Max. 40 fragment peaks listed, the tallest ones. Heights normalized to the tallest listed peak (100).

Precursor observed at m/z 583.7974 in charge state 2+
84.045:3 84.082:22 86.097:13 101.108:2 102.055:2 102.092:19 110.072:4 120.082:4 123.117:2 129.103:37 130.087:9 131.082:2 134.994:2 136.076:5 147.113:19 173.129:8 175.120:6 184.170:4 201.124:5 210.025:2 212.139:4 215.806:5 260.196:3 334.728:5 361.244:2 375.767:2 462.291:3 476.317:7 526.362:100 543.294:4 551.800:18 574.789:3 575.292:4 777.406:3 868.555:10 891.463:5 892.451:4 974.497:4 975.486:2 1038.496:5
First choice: KM[Oxidation]NWETTLK 0.99
PTMs: oxidation on M2
Molecular formula: C51H83N13O16S
Precursor error: +0.1 ppm
Intensity explained: 44%
Bond coverage: 7 of 8
Taxon: Ectocarpus siliculosus
Measured neutral mass: 1165.580 Da
Order taken from the database: W4-E5
Fragment annotation:
* 129.10 = y1-18
* 84.08 = imm(K-17)
* 147.11 = y1
* 551.80 = precursor-64^2+
* 86.10 = imm(L/I)
* 130.09 = y1-17
* 891.46 = y7
* 1038.50 = y8
* 575.29 = precursor-17^2+
* 974.50 = y8-64
* 212.14 = b2-64
* 260.20 = y2
* 462.29 = y4
* 574.79 = precursor-18^2+
* 777.41 = y6
* 84.05 = imm(E-18)
* 361.24 = y3
* 102.06 = imm(E)
* 101.11 = a1

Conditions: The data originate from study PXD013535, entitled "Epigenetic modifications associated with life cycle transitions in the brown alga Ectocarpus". Species of origin: Ectocarpus siliculosus. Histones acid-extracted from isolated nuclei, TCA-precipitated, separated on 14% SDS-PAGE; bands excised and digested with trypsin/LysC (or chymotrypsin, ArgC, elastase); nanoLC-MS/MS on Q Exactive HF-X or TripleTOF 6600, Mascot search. Proteins were subjected to digestion with trypsin. Run on Q Exactive HF-X, fragmented with HCD.